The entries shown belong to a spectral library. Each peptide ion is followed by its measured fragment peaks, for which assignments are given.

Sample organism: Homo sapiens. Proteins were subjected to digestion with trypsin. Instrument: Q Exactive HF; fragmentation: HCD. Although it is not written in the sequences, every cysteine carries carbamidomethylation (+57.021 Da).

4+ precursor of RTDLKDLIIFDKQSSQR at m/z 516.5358
productMz 159.090; rel 8 | productMz 175.120; rel 16; label y1 | productMz 185.166; rel 11 | productMz 199.181; rel 24 | productMz 201.123; rel 15; label DL-CO internal | productMz 213.159; rel 9 | productMz 216.792; rel 52 | productMz 224.011; rel 7 | productMz 229.119; rel 18; label DL internal | productMz 233.164; rel 13 |
productMz 294.150; rel 10; label y5-H2O^2 | productMz 302.946; rel 43 | productMz 306.701; rel 14 | productMz 342.201; rel 15; label DLI internal | productMz 365.199; rel 28; label b6^2 | productMz 367.201; rel 12; label y6^2 | productMz 373.183; rel 100; label b3 | productMz 390.207; rel 12; label y3 | productMz 421.740; rel 22; label b7^2 | productMz 424.714; rel 9; label y7^2 |
productMz 464.284; rel 42 | productMz 477.242; rel 42; label y4 | productMz 484.709; rel 9 | productMz 486.266; rel 28; label b4 | productMz 493.711; rel 17 | productMz 498.249; rel 30; label y8^2 | productMz 499.272; rel 10 | productMz 520.823; rel 11 | productMz 554.790; rel 38; label y9^2 | productMz 564.317; rel 13; label y14^3 |
productMz 588.288; rel 8 | productMz 605.303; rel 28; label y5 | productMz 611.331; rel 20; label y10^2 | productMz 614.361; rel 22; label b5 | productMz 666.825; rel 12 | productMz 716.360; rel 16; label y6-NH3 | productMz 725.388; rel 34; label y12^2 | productMz 729.387; rel 20; label b6 | productMz 730.379; rel 11 | productMz 733.401; rel 15; label y6 |
productMz 842.480; rel 11; label b7 | productMz 848.418; rel 17; label y7 | productMz 955.545; rel 9; label b8 | productMz 995.482; rel 21; label y8 | productMz 1108.577; rel 15; label y9
Estimated probability: 0.99

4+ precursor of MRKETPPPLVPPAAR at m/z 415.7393
productMz 120.081; rel 73 | productMz 126.055; rel 11 | productMz 129.103; rel 13 | productMz 164.670; rel 7 | productMz 169.096; rel 6 | productMz 175.119; rel 27; label y1 | productMz 183.150; rel 7 | productMz 185.165; rel 33 | productMz 191.118; rel 32 | productMz 195.089; rel 8 |
productMz 195.113; rel 6 | productMz 207.627; rel 23; label y4^2 | productMz 211.142; rel 8 | productMz 213.160; rel 9 | productMz 217.569; rel 34 | productMz 219.113; rel 13 | productMz 240.135; rel 7; label PAA internal | productMz 256.153; rel 100; label y5^2 | productMz 291.167; rel 13 | productMz 302.937; rel 15 |
productMz 317.193; rel 14; label y3 | productMz 317.518; rel 7 | productMz 321.663; rel 19 | productMz 344.976; rel 15 | productMz 350.178; rel 20 | productMz 355.200; rel 6 | productMz 362.210; rel 9 | productMz 363.193; rel 8; label b6-H2O^2 | productMz 372.197; rel 18; label b6^2 | productMz 397.221; rel 9; label y4-NH3 |
productMz 399.272; rel 7 | productMz 405.254; rel 6; label PPPL internal | productMz 406.193; rel 8 | productMz 406.716; rel 20 | productMz 409.183; rel 6 | productMz 410.722; rel 9 | productMz 411.718; rel 15; label b7-H2O^2 | productMz 420.726; rel 31; label b7^2 | productMz 428.739; rel 7 | productMz 447.235; rel 9 |
productMz 447.742; rel 9 | productMz 455.254; rel 10 | productMz 456.251; rel 12 | productMz 460.243; rel 10; label b8-H2O^2 | productMz 462.281; rel 9 | productMz 467.267; rel 10 | productMz 469.251; rel 49; label b8^2 | productMz 475.776; rel 32 | productMz 477.266; rel 24 | productMz 494.270; rel 7; label y5-NH3 |
productMz 504.784; rel 6 | productMz 505.263; rel 9 | productMz 511.300; rel 100; label y5 | productMz 516.785; rel 11; label b9-H2O^2 | productMz 518.316; rel 14 | productMz 525.790; rel 45; label b9^2 | productMz 532.317; rel 48 | productMz 561.330; rel 9 | productMz 575.328; rel 13; label b10^2 | productMz 611.261; rel 42 |
productMz 682.296; rel 34 | productMz 699.341; rel 37 | productMz 743.393; rel 8; label b6 | productMz 812.424; rel 9
Estimated probability: 0.99

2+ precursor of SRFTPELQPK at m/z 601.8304
productMz 84.045; rel 16; label Imm-E-H2O | productMz 84.082; rel 29; label Imm-K-NH3 | productMz 86.097; rel 40; label Imm-L/I | productMz 101.071; rel 12; label Imm-Q | productMz 106.934; rel 5 | productMz 110.071; rel 7 | productMz 129.102; rel 37; label y1-H2O | productMz 130.087; rel 7; label y1-NH3 | productMz 147.113; rel 15; label y1 | productMz 150.840; rel 5 |
productMz 175.119; rel 8 | productMz 199.108; rel 5; label TP internal | productMz 216.626; rel 36 | productMz 226.156; rel 18; label y2-H2O | productMz 244.166; rel 100; label y2 | productMz 258.145; rel 11 | productMz 294.523; rel 5 | productMz 302.948; rel 28 | productMz 354.212; rel 7; label y3-H2O | productMz 355.199; rel 5; label y3-NH3 |
productMz 446.252; rel 7 | productMz 484.367; rel 6 | productMz 593.314; rel 13; label parent-NH3^2 | productMz 651.003; rel 5 | productMz 711.391; rel 5 | productMz 718.354; rel 29; label b6 | productMz 831.437; rel 17; label b7 | productMz 931.493; rel 19 | productMz 959.493; rel 70; label b8 | productMz 986.490; rel 8 |
productMz 987.507; rel 6
Estimated probability: 0.99